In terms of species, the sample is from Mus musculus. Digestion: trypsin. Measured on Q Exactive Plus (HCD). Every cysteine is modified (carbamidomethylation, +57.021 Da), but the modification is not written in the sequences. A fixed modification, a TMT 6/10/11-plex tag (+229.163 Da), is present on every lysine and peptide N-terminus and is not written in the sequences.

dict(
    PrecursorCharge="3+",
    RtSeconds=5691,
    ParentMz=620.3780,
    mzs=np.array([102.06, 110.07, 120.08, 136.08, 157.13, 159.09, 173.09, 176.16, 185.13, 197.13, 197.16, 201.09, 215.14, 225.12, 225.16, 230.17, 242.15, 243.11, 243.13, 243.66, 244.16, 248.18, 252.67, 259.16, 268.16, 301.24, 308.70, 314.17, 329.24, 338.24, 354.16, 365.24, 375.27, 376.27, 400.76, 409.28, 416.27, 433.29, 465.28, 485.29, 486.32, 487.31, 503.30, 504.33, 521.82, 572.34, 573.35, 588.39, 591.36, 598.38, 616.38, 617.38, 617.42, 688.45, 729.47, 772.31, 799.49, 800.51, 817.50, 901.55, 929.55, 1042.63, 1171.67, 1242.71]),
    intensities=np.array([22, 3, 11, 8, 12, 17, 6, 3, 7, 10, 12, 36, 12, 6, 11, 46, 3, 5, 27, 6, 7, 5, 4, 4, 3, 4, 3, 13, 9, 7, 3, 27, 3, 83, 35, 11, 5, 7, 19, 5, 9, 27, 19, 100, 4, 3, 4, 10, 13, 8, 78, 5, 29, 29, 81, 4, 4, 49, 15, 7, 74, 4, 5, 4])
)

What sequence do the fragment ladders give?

The uncharged mass of the precursor at m/z 620.3780 (3+) is 1858.112 Da.

y ladder (C-terminus first), start = water + proton (19.018):
y1 376.27: +357.25 = K(+229.16)
y2 504.33: +128.06 = Q
y4 688.45: +184.12 = possibly A + L/I (order not shown)
y5 817.50: +129.05 = E
From the final y ion to the whole peptide (MH+): 1041.62 = an unassigned stretch

Beginning at a proton (1.007), read the b ions from the N-terminus:
b1 329.24: +328.23 = V with the terminal +229.16
b2 416.27: +87.03 = S
b3 503.30: +87.03 = S
b4 616.38: +113.08 = L/I
b5 729.47: +113.09 = L/I
b6 800.51: +71.04 = A
b7 929.55: +129.04 = E
b8 1042.63: +113.08 = L/I
b9 1171.67: +129.04 = E
b10 1242.71: +71.04 = A
What remains between the final b ion and the whole peptide (MH+, less water)? 598.40 = an unassigned stretch

Given the precursor mass, the b ion at 1242.71 and the y ion at 504.33 break bonds that are 113.09 apart: L/I

Match = VSSLLAELEAIQK, mass (calc.) = 1858.118 Da. Note that the steps do not separate L from I.

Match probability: 99%
Annotated peaks: Imm-E at 102.06; internal LA-CO at 157.13; internal AE-CO at 173.09; internal LA at 185.13; internal AE at 201.09; internal EL-CO at 215.14; internal EL-H2O at 225.12; cleaved tag at 230.17; internal IQ at 242.15; internal EL at 243.13; y2-NH3^2 at 244.16; y2^2 at 252.67; a1 at 301.24; internal LAE at 314.17; b1 at 329.24; y1 at 376.27; b2 at 416.27; b3-H2O at 485.29; y2-H2O at 486.32; y2-NH3 at 487.31; b3 at 503.30; y2 at 504.33; a4 at 588.39; b4-H2O at 598.38; b4 at 616.38; y4 at 688.45; b5 at 729.47; y5-H2O at 799.49; b6 at 800.51; y5 at 817.50; a7 at 901.55; b7 at 929.55; b8 at 1042.63; b9 at 1171.67; b10 at 1242.71